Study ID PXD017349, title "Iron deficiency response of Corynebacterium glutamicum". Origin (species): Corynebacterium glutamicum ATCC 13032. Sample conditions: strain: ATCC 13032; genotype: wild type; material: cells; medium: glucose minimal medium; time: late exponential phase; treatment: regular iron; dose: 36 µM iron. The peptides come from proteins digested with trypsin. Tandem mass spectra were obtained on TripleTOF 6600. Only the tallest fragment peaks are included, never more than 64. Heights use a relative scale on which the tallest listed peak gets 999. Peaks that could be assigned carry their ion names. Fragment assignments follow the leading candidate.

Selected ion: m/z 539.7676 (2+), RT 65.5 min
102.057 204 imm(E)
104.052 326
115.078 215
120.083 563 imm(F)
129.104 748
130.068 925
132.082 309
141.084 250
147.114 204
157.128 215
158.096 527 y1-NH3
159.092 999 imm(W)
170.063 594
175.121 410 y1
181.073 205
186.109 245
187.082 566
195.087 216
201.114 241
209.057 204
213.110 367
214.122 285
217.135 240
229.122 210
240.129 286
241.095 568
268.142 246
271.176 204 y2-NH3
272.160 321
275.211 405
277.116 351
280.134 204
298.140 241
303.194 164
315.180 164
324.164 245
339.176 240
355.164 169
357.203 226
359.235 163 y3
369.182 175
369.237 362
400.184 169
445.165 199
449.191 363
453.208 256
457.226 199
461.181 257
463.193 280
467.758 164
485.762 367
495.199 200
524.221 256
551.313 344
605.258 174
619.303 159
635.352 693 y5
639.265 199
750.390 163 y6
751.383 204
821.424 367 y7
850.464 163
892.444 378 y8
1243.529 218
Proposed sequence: WAADFEALR (prob. 99%)
Cleavages seen: 6 of 8
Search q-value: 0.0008
From protein: Methylmalonyl-CoA mutase, N-terminal domain/subunit (Cgl1530, Q8NQA8)
Protein positions: 473-481
Observed mass: 1077.521 Da
Order not fixed by the main ion series: F5-E6, A7-L8